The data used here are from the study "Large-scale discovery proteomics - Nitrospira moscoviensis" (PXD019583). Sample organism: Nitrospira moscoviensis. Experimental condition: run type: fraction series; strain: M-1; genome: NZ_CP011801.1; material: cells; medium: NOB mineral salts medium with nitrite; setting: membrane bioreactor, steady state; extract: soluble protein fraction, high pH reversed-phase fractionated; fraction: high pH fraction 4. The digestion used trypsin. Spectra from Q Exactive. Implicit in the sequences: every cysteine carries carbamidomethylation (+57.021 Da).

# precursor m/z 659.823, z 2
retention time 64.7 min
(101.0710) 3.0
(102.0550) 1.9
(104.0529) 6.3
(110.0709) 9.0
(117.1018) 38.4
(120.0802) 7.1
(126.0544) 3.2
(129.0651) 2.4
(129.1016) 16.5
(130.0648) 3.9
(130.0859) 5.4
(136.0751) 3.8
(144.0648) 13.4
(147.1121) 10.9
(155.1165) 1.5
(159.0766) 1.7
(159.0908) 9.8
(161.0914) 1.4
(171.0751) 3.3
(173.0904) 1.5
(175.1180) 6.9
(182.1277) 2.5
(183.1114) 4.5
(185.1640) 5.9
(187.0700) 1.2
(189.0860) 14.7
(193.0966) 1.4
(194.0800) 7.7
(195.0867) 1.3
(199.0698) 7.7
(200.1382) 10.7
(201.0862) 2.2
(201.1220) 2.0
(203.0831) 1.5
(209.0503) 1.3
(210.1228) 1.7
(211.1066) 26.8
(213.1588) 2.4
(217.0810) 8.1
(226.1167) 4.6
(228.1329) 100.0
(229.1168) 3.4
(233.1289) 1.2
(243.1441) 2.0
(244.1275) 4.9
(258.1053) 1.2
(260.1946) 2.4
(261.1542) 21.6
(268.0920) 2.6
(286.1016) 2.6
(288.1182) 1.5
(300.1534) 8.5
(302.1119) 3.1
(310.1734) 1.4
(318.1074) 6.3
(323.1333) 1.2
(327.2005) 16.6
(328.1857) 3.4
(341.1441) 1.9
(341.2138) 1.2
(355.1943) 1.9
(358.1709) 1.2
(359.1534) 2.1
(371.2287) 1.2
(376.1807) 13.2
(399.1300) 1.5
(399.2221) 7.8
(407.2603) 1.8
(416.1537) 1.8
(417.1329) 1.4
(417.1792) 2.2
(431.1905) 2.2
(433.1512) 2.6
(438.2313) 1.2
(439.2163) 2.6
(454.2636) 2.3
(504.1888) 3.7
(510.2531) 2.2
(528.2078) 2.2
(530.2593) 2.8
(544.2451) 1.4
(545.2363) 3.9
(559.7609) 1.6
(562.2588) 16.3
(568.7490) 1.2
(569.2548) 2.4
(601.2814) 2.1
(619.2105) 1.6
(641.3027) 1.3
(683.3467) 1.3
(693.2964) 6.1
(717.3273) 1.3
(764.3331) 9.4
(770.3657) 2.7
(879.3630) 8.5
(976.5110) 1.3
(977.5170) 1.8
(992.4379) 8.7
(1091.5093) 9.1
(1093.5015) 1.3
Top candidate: VQVIDAMWDNK
Confidence: 0.99
Modifications: none
Chemical formula: C58H91N15O18S
Share of listed intensity explained: 64%
Bonds covered: 9 of 10
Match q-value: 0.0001
From protein: YokE-like PH domain-containing protein (NITMOv2_0928, A0A0K2G9U2)
Residues: 102-112
Organism: Nitrospira moscoviensis
Neutral mass: 1317.631 Da
Order not shown by the fragments: V1-Q2
Fragment ions: 101.0710 (immonium Q); 104.0529 (immonium M); 129.1016 (y1-H2O); 130.0859 (y1-NH3); 147.1121 (y1); 159.0766 (int DA-CO); 159.0908 (immonium W); 185.1640 (int VI-CO); 187.0700 (int DA); 200.1382 (a2); 201.1220 (int ID-CO); 203.0831 (int AM); 210.1228 (b2-H2O); 211.1066 (b2-NH3); 213.1588 (int VI); 228.1329 (b2); 229.1168 (int ID); 243.1441 (y2-H2O); 244.1275 (y2-NH3); 261.1542 (y2); 300.1534 (int IDA); 302.1119 (int WD); 310.1734 (b3-NH3); 318.1074 (int DAM); 327.2005 (b3); 328.1857 (int VID); 341.2138 (int QVI); 358.1709 (y3-H2O); 359.1534 (y3-NH3); 376.1807 (y3); 399.2221 (int VIDA); 416.1537 (int WDN); 431.1905 (int IDAM); 433.1512 (int MWD); 504.1888 (int DAMW); 544.2451 (y4-H2O); 545.2363 (y4-NH3); 562.2588 (y4); 601.2814 (y10-H2O 2+); 693.2964 (y5); 764.3331 (y6); 879.3630 (y7); 992.4379 (y8); 1091.5093 (y9)